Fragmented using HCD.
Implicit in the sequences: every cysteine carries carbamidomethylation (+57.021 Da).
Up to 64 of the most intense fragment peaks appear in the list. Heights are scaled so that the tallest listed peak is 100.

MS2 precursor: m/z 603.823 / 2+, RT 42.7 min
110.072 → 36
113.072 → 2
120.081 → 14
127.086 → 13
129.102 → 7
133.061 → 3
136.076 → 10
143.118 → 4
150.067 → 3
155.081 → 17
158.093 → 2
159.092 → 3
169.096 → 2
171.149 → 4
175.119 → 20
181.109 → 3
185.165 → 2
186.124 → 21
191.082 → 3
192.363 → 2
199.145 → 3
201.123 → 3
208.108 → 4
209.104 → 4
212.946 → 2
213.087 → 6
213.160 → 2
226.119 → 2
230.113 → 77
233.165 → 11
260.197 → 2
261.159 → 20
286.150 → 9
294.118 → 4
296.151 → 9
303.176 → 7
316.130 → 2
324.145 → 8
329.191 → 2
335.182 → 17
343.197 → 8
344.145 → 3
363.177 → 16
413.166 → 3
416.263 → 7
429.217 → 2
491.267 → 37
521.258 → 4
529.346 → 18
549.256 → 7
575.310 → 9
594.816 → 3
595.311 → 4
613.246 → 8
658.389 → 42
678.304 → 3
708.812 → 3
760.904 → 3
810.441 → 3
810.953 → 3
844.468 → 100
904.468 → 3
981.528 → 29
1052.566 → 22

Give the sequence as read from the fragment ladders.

Given a precursor m/z of 603.823 and a charge of 2+, the neutral mass equals 1205.631 Da.

y series from the C-terminal end, starting value H2O + H+ (19.018):
y1 175.119: +156.101 = R
y2 303.176: +128.057 = Q
y3 416.263: +113.087 = L/I
y4 529.346: +113.083 = L/I
y5 658.389: +129.043 = E
y6 844.468: +186.079 = W
y7 981.528: +137.060 = H
y8 1052.566: +71.038 = A
From: last y ion; to: whole peptide (MH+); difference: 154.07 = a gap that may be G + P (this step gives no order)

b series | from N-terminus | start H+ (1.007):
b2 155.081: +154.074 = a gap that may be G + P (this step gives no order)
b3 226.119: +71.038 = A
b4 363.177: +137.058 = H
b5 549.256: +186.079 = W
b6 678.304: +129.048 = E
b8 904.468: +226.164 = possibly L/I + L/I
From the final b ion to the whole peptide (MH+ minus water): 284.16 = a gap that may be Q + R (this step gives no order)

From these steps alone: [154.074 Da]AHWELLQR. Mass does not tell L from I, so L stands for either.

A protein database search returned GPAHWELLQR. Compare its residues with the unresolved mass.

Gap 154.074 -> GP (154.074)
The peptide's calculated mass is 1205.631 Da.

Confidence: 0.99
Ions assigned: imm(H) at 110.072, a2 at 127.086, b2 at 155.081, y1-NH3 at 158.093, imm(W) at 159.092, internal-PA at 169.096, y1 at 175.119, internal-AH-CO at 181.109, b3-H2O at 208.108, internal-AH at 209.104, b3 at 226.119, y2-NH3 at 286.150, internal-HW-CO at 296.151, y2 at 303.176, internal-WE at 316.130, internal-HW at 324.145, a4 at 335.182, b4 at 363.177, y3 at 416.263, y7++ at 491.267, a5 at 521.258, y4 at 529.346, b5 at 549.256, y9++ at 575.310, prec-H2O++ at 594.816, prec-NH3++ at 595.311, y5 at 658.389, b6 at 678.304, y6 at 844.468, b8 at 904.468, y7 at 981.528, y8 at 1052.566